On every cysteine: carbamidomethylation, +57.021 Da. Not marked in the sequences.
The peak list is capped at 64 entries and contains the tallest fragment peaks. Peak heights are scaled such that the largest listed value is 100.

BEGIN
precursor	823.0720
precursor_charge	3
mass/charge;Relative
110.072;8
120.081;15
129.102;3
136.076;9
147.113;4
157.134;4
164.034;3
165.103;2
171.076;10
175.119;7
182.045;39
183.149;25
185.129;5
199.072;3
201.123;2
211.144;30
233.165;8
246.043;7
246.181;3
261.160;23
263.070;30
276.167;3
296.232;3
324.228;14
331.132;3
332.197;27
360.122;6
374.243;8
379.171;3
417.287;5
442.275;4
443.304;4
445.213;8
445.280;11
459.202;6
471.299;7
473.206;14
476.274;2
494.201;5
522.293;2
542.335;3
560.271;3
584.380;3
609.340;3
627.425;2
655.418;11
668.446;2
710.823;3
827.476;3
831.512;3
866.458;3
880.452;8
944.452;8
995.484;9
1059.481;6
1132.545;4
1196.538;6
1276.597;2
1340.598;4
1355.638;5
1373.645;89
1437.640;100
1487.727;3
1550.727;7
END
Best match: DM(ox)PLIFLAIPGSHDSM(ox)TYGITR
Assignment confidence: 99%
Mods: oxidation on M2 and oxidation on M16
Error: +0.8 ppm
Explained intensity: 66%
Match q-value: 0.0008
Organism: Spodoptera frugiperda
Neutral mass: 2466.194 Da
Peak labels:
  175.12 y1+ +R
  276.17 y2+ +T
  609.34 y5+ +YGI
  944.45 y8+ +SM(ox)T
  1059.48 y9+ +D
  1196.54 y10+ +H
  1340.60 y12+ +GS
  1437.64 y13+ +P
  1550.73 y14+ +I
  263.07 b2+ +DM(ox)
  360.12 b3+ +P
  473.21 b4+ +L
  880.45 y8-CH4SO+
  995.48 y9-CH4SO+
  1132.55 y10-CH4SO+
  1276.60 y12-CH4SO+
  1373.65 y13-CH4SO+
  199.07 b2-CH4SO+
  522.29 b5-CH4SO+
  445.21 a4+
  324.23 int. PLI
  332.20 int. FLA
  374.24 int. LIF
  379.17 int. PGSH
  445.28 int. IFLA
  471.30 int. PLIF
  494.20 int. PGSHD
  584.38 int. PLIFL
  655.42 int. PLIFLA
  110.07 imm. H
  120.08 imm. F
  136.08 imm. Y

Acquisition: Species in the dataset: Spodoptera frugiperda and Trichoplusia ni. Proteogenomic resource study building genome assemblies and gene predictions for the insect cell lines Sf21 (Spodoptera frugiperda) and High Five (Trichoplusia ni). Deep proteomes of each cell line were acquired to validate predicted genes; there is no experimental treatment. Conditions of this sample: strain: Sf21; material: cells; extract: tryptic peptides, high pH reversed-phase prefractionated; method: MaxQuant Andromeda peak list, HCD FTMS. Proteins were digested with trypsin. The peak lists were processed by MaxQuant, which moves fragments of known charge to their 1+ m/z.